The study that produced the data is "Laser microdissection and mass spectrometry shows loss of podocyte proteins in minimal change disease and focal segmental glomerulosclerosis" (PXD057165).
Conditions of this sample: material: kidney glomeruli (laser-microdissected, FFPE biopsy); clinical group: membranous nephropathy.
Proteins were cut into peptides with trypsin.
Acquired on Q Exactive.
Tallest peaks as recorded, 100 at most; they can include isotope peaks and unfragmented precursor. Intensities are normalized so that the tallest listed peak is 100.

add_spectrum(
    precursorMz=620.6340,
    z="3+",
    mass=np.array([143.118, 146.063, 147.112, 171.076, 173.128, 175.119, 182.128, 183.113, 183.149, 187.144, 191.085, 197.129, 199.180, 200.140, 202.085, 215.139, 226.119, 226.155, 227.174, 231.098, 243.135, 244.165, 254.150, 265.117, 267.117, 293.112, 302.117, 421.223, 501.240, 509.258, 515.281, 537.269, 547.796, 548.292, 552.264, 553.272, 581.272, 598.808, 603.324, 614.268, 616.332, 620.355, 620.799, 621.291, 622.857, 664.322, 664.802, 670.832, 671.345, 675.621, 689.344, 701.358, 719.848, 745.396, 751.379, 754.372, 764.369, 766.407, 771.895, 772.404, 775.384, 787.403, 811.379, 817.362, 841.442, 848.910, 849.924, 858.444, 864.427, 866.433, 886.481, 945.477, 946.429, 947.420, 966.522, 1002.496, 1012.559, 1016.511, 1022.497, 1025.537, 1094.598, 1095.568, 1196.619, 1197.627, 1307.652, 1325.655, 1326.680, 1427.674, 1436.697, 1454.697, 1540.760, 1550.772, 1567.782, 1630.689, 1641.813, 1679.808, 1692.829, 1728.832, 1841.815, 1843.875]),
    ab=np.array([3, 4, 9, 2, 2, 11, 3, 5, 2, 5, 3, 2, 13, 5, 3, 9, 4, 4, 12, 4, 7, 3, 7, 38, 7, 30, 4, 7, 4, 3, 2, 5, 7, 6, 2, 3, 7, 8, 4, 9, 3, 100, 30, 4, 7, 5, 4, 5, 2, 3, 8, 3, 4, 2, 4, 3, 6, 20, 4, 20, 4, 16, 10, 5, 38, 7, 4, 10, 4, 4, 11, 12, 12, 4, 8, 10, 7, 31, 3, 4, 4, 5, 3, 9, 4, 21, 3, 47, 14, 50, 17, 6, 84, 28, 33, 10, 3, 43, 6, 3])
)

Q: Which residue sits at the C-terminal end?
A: K (lysine).

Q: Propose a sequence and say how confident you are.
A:
  MSTLSYRPSDNVSSSTK, 0.95

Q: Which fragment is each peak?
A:
1427.674: y13
1728.832: y16
1641.813: y15
1540.760: y14
147.112: y1
670.832: y12^2
719.848: b13^2
302.117: b3-H2O
509.258: y5
191.085: a2